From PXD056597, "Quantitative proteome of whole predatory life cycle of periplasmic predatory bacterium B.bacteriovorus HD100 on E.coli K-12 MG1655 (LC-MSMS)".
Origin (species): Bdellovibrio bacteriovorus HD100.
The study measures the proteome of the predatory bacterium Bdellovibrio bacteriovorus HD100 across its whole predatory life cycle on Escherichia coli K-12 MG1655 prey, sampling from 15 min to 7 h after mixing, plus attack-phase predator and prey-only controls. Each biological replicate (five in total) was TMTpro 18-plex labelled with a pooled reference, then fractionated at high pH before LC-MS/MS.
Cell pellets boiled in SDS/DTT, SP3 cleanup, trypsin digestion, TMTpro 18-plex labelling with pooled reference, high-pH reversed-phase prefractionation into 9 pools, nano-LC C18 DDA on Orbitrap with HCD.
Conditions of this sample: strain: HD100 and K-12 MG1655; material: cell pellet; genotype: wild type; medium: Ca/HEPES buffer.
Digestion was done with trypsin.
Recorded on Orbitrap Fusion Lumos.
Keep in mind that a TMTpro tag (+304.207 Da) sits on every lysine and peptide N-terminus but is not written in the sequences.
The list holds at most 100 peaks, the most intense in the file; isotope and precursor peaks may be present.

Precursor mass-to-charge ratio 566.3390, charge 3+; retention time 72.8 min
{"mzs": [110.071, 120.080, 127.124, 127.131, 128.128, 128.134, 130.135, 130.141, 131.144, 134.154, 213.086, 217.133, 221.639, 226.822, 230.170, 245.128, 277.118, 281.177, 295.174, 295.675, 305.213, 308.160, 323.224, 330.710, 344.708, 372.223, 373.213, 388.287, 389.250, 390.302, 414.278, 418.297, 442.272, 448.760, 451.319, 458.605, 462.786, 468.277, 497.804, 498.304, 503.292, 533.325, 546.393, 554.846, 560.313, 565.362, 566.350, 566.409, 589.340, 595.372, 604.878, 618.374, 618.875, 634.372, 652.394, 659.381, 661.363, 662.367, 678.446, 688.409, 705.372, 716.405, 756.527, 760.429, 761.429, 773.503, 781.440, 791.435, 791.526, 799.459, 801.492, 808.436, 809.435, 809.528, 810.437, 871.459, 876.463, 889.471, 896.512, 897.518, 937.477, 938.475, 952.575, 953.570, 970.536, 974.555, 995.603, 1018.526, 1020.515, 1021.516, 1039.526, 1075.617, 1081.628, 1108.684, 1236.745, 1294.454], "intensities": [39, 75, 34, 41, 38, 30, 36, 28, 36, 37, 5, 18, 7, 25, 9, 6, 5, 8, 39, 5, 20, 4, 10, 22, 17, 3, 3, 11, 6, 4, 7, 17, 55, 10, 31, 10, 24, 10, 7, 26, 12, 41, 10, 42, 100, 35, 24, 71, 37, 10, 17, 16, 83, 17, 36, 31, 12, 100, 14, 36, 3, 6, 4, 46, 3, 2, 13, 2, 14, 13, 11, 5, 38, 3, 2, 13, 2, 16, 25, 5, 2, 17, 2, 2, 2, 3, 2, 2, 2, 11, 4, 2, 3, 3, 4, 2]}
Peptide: HFVIPFSNK
ID confidence: 0.99
Next best: n/a
PTMs: only the fixed ones; Formula: C69[13C]14H127N15[15N]4O18; Theoretical neutral mass: 1695.9958 Da; Intensity explained: 41%; Bond coverage: 7 of 8; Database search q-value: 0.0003; Protein match: DNA repair protein RadA (radA, Q6MJQ7); Location: 428-436; Organism: Bdellovibrio bacteriovorus
Identified fragments: 120.080 [immonium F], 442.272 [b1], 127.131 [tag reporter], 295.174 [b2 2+], 110.071 [immonium H], 128.128 [tag reporter], 134.154 [tag reporter], 589.340 [b2], 130.135 [tag reporter], 131.144 [tag reporter], 652.394 [y3], 688.409 [b3], 127.124 [tag reporter], 451.319 [y1], 128.134 [tag reporter], 130.141 [tag reporter], 896.512 [y5], 305.213 [cleaved tag], 344.708 [b3 2+], 799.459 [y4], 801.492 [b4], 448.760 [y5 2+], 414.278 [a1], 221.639 [b1 2+], 897.518 [y5 iso1], 295.675 [b2 2+ iso1], 773.503 [a4]